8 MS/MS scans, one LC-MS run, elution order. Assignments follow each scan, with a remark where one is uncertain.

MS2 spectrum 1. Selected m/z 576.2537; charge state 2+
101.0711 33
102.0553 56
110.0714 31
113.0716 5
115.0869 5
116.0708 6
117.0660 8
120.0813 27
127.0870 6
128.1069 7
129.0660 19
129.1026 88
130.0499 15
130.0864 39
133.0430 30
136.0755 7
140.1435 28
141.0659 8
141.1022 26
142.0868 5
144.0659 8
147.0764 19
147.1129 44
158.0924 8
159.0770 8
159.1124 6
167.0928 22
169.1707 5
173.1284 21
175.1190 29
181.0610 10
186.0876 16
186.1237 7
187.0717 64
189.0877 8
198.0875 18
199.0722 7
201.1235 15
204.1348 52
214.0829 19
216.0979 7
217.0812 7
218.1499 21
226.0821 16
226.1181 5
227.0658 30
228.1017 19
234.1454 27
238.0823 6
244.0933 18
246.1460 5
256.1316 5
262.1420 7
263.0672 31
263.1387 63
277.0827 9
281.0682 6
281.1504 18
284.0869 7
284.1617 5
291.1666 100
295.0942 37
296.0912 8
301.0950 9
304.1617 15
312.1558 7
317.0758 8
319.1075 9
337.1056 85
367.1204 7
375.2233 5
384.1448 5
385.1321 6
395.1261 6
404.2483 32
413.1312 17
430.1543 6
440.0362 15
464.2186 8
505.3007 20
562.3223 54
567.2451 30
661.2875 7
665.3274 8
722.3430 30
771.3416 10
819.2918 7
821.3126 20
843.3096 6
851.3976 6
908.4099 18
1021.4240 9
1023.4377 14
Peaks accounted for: none
Ranking: no peptide assigned

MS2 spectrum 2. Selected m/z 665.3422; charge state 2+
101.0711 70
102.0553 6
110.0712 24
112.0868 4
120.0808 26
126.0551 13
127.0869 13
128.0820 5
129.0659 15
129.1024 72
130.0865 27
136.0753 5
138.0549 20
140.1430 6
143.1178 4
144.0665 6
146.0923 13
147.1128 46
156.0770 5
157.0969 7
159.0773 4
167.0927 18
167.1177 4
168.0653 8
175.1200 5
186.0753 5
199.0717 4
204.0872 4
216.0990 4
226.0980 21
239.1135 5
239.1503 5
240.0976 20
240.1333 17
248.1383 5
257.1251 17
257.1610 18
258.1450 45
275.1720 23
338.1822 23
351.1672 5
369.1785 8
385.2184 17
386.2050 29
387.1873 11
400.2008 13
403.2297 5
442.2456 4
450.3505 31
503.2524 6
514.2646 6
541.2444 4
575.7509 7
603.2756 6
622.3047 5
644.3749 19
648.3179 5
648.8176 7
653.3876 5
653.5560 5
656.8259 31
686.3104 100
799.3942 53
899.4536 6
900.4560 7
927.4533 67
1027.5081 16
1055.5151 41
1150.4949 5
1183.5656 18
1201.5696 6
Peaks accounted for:
mz,ion
147.1128,y1 +K
275.1720,y2 +Q
403.2297,y3 +Q
644.3749,y5 +IQ
442.2456,b3 +[Carbamidomethyl]-RVE
686.3104,b5 +ED
799.3942,b6 +I
400.2008,b6^2
927.4533,b7 +Q
1055.5151,b8 +Q
1183.5656,b9 +Q
129.1024,y1-18
130.0865,y1-17
257.1610,y2-18
258.1450,y2-17
385.2184,y3-18
386.2050,y3-17
514.2646,y4-17
899.4536,a7
656.8259,prec-17^2
257.1251,int. QQ
101.0711,Q immonium
102.0553,E immonium
112.0868,R-17 immonium
Ranking:
#1 [Carbamidomethyl]-RVEEDIQQQK [low, 40%]
#2 RVE[Carbamidomethyl]EDIQQQK [very low, 25%]
#3 RVEE[Carbamidomethyl]DIQQQK [very low, 5%]
#4 another sequence or form [very low, 30%]

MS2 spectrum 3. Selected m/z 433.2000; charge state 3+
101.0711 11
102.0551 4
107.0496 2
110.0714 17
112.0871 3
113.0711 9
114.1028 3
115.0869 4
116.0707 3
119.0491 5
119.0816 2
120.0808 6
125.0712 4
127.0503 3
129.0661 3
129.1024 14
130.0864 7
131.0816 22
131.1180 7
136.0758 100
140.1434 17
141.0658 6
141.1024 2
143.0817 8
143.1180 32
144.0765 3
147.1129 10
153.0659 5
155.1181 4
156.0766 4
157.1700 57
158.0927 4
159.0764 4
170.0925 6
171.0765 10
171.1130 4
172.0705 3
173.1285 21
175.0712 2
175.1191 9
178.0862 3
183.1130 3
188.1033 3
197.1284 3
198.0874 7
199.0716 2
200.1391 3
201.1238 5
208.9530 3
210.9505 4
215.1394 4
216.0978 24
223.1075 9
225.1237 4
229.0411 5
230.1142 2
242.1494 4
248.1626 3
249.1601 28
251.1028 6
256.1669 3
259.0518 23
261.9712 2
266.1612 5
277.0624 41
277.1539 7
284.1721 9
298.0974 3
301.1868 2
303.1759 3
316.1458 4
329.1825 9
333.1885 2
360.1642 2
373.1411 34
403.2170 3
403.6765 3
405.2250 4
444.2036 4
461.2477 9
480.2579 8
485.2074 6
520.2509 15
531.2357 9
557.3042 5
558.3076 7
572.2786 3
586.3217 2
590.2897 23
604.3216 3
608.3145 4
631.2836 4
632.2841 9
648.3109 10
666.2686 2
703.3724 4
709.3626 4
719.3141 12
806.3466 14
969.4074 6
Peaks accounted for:
mz,ion
147.1129,y1 +K
284.1721,y2 +H
444.2036,y3 +C[Carbamidomethyl]
531.2357,y4 +S
632.2841,y5 +T
719.3141,y6 +S
360.1642,y6^2
806.3466,y7 +S
403.6765,y7^2
969.4074,y8 +Y
485.2074,y8^2
159.0764,b1 +[Carbamidomethyl]-T
216.0978,b2 +G
329.1825,b3 +I
129.1024,y1-18
130.0864,y1-17
266.1612,y2-18
198.0874,b2-18
131.0816,a1
188.1033,a2
301.1868,a3
110.0714,H immonium
136.0758,Y immonium
Ranking:
#1 [Carbamidomethyl]-TGIYSSTSC[Carbamidomethyl]HK [high, 85%]
#2 another sequence or form [very low, 15%]

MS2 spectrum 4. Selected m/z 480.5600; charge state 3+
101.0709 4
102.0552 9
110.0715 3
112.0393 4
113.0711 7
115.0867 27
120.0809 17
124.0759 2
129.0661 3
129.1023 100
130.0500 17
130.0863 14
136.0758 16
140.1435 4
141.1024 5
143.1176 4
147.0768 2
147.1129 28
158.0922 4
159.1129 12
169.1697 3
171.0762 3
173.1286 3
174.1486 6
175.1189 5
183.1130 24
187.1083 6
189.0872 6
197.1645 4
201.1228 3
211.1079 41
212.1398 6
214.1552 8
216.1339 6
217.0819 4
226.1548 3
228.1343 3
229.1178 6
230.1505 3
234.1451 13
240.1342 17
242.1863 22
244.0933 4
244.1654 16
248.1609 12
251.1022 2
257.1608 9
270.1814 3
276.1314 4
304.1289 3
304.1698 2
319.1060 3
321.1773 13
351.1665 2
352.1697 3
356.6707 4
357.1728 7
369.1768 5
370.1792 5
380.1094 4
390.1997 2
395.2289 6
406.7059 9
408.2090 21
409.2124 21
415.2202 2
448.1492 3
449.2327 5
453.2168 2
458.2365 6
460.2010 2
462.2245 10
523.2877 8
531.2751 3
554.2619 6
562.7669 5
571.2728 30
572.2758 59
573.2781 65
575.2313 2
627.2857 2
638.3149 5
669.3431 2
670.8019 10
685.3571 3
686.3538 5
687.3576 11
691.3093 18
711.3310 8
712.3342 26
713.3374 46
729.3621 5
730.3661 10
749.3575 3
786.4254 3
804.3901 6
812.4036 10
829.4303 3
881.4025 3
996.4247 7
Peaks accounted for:
mz,ion
147.1129,y1 +K
248.1609,y2 +T
395.2289,y3 +F
523.2877,y5 +GA
638.3149,y6 +D
881.4025,y8 +DQ
996.4247,y9 +D
562.7669,y10^2 +K
627.2857,y11^2 +E
670.8019,y12^2 +S
187.1083,b2 +VS
129.1023,y1-18
130.0863,y1-17
230.1505,y2-18
159.1129,a2
101.0709,Q immonium
102.0552,E immonium
120.0809,F immonium
Ranking:
#1 VSEKDDQDGAFTK [high, 90%]

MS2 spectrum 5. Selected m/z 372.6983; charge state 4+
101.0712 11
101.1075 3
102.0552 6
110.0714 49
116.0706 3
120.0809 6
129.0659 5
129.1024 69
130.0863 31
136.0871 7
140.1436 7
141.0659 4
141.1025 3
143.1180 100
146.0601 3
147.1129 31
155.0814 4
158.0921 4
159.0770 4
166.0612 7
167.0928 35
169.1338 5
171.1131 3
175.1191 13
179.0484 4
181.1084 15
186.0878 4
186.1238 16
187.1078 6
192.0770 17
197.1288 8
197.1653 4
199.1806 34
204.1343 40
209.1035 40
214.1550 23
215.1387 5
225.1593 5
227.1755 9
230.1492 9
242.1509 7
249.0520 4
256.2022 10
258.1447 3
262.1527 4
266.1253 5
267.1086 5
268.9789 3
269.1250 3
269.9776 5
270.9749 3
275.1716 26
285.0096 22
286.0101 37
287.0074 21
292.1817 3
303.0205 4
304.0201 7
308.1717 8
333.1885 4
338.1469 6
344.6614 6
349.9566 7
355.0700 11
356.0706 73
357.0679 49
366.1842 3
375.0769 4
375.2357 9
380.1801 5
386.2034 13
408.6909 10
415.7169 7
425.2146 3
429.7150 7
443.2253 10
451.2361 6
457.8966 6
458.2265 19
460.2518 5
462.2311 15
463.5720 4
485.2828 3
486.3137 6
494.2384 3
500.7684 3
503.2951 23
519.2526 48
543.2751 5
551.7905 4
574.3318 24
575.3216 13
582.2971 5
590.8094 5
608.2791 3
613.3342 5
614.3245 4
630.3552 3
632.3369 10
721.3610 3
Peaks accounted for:
mz,ion
147.1129,y1 +K
204.1343,y2 +G
275.1716,y3 +A
460.2518,y5 +GQ
630.3552,y7 +GI
590.8094,y11^2
463.5720,y13^3 +AH
171.1131,b2 +VA
308.1717,b3 +H
494.2384,b4 +E[Carbamidomethyl]
721.3610,b6 +IN
429.7150,b7^2 +H
458.2265,b8^2 +G
543.2751,b10^2 +IG
129.1024,y1-18
130.0863,y1-17
186.1238,y2-18
187.1078,y2-17
258.1447,y3-17
386.2034,y4-17
443.2253,y5-17
613.3342,y7-17
582.2971,y11-17^2
143.1180,a2
101.0712,Q immonium
101.1075,K immonium
110.0714,H immonium
Ranking:
#1 VAHE[Carbamidomethyl]INHGIGQAGK [low, 50%]
#2 VAHEINH[Carbamidomethyl]GIGQAGK [very low, 15%]
#3 another sequence or form [very low, 35%]

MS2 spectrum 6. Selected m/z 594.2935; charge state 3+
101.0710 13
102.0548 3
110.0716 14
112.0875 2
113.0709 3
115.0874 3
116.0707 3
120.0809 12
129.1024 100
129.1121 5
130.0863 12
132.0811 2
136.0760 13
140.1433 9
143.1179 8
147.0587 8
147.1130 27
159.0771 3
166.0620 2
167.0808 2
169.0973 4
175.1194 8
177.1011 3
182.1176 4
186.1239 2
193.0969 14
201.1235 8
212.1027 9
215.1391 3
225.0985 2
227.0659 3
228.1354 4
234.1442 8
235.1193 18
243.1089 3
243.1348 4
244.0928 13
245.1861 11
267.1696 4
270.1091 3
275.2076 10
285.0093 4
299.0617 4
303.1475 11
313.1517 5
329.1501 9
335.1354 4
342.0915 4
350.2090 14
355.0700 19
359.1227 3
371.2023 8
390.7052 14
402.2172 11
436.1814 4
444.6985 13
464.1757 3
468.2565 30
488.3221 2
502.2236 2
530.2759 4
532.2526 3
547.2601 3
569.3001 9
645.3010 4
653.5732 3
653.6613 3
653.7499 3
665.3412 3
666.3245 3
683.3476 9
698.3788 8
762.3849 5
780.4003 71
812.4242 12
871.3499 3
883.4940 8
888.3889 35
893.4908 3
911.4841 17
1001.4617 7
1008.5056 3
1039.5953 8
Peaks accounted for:
mz,ion
147.1130,y1 +K
234.1442,y2 +S
371.2023,y3 +H
468.2565,y4 +P
569.3001,y5 +T
683.3476,y6 +N
780.4003,y7 +P
390.7052,y7^2
893.4908,y8 +L
1008.5056,y9 +D
303.1475,b2 +[Carbamyl]-MK
402.2172,b3 +V
530.2759,b4 +Q
645.3010,b5 +D
888.3889,b7 +QD
444.6985,b7^2
1001.4617,b8 +L
129.1024,y1-18
130.0863,y1-17
177.1011,y3-18^2
665.3412,y6-18
666.3245,y6-17
762.3849,y7-18
193.0969,b3-17^2
871.3499,b7-17
436.1814,b7-17^2
147.0587,a1
212.1027,int. PN
225.0985,int. HS
228.1354,int. VQ
235.1193,int. PH
244.0928,int. QD
313.1517,int. PNT
359.1227,int. DQD
547.2601,int. PNTPH
101.0710,Q immonium
110.0716,H immonium
Ranking:
#1 [Carbamyl]-MKVQDQDLPNTPHSK [high, 90%]

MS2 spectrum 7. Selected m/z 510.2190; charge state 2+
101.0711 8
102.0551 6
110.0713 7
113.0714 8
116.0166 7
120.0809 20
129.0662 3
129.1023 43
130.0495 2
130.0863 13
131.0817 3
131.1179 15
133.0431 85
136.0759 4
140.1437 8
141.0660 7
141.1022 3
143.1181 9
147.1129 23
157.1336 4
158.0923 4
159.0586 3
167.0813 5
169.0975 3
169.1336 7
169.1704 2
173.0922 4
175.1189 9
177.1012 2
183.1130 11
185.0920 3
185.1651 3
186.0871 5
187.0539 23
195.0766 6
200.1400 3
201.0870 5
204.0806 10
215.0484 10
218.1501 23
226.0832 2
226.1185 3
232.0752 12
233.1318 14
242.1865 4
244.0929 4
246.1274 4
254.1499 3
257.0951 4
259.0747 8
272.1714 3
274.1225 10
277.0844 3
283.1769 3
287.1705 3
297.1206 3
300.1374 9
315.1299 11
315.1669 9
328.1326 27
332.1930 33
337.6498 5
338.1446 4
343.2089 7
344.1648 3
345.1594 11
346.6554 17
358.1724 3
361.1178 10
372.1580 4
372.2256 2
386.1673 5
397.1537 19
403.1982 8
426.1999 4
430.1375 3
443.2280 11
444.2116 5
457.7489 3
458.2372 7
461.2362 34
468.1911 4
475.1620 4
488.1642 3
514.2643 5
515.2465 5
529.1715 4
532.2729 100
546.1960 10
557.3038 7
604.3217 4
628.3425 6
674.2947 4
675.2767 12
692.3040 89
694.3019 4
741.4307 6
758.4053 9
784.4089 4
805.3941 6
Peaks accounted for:
mz,ion
147.1129,y1 +K
218.1501,y2 +A
332.1930,y3 +N
461.2362,y4 +E
532.2729,y5 +A
692.3040,y6 +C[Carbamidomethyl]
346.6554,y6^2
805.3941,y7 +L
403.1982,y7^2
215.0484,b2 +C[Pyro-carbamidomethyl]A
328.1326,b3 +L
488.1642,b4 +C[Carbamidomethyl]
129.1023,y1-18
130.0863,y1-17
200.1400,y2-18
315.1669,y3-17
443.2280,y4-18
444.2116,y4-17
514.2643,y5-18
515.2465,y5-17
674.2947,y6-18
675.2767,y6-17
337.6498,y6-18^2
338.1446,y6-17^2
116.0166,a1
187.0539,a2
300.1374,a3
158.0923,int. NA-28
173.0922,int. AE-28
186.0871,int. NA
201.0870,int. AE
204.0806,int. C[Carbamidomethyl]A-28
226.0832,int. EN-18
232.0752,int. C[Carbamidomethyl]A
244.0929,int. EN
246.1274,int. LC[Carbamidomethyl]-28
274.1225,int. LC[Carbamidomethyl]
297.1206,int. AEN-18
315.1299,int. AEN
345.1594,int. ALC[Carbamidomethyl]
361.1178,int. C[Carbamidomethyl]AE
386.1673,int. AENA
475.1620,int. C[Carbamidomethyl]AEN
102.0551,E immonium
133.0431,C(cam) immonium
Ranking:
#1 C[Pyro-carbamidomethyl]ALC[Carbamidomethyl]AENAK [moderate, 75%]
#2 another sequence or form [very low, 25%]

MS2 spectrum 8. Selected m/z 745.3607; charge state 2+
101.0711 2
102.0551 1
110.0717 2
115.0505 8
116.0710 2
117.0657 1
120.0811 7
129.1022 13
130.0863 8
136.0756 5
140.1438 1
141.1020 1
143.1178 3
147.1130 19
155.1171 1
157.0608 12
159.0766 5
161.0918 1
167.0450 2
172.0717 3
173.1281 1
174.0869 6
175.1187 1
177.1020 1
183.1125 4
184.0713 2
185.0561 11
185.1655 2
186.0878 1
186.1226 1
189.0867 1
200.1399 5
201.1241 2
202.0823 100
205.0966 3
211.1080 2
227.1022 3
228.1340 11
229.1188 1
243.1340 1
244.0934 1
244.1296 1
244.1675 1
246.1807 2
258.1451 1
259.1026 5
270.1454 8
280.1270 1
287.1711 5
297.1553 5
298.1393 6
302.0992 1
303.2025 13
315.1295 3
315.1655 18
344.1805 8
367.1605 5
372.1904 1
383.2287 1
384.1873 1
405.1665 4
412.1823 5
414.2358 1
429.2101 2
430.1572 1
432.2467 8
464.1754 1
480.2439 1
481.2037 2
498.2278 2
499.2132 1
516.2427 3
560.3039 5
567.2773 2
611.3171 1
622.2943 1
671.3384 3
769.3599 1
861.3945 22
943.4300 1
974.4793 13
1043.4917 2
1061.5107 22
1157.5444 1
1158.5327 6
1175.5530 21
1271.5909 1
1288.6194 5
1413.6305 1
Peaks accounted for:
mz,ion
147.1130,y1 +K
246.1807,y2 +V
303.2025,y3 +G
432.2467,y4 +E
560.3039,y5 +Q
861.3945,y7 +D[Carbamidomethyl]E
974.4793,y8 +L
1061.5107,y9 +S
1175.5530,y10 +N
202.0823,b2 +SN
315.1655,b3 +L
429.2101,b4 +N
516.2427,b5 +S
129.1022,y1-18
130.0863,y1-17
414.2358,y4-18
671.3384,y6-18
1043.4917,y9-18
1157.5444,y10-18
1158.5327,y10-17
184.0713,b2-18
185.0561,b2-17
297.1553,b3-18
298.1393,b3-17
412.1823,b4-17
498.2278,b5-18
499.2132,b5-17
611.3171,b6-18
174.0869,a2
287.1711,a3
173.1281,int. SL-28
183.1125,int. SL-18
200.1399,int. NL-28
201.1241,int. SL
228.1340,int. NL
302.0992,int. D[Carbamidomethyl]E
315.1295,int. QEG
430.1572,int. D[Carbamidomethyl]EQ
101.0711,Q immonium
102.0551,E immonium
Ranking:
#1 SNLNSLD[Carbamidomethyl]EQEGVK [low, 50%]
#2 SNLNSLDE[Carbamidomethyl]QEGVK [very low, 20%]
#3 another sequence or form [very low, 30%]

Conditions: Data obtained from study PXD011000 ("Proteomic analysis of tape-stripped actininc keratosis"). The sample analysed here came from Homo sapiens. The peptides come from proteins digested with trypsin. Measured on Q Exactive (HCD).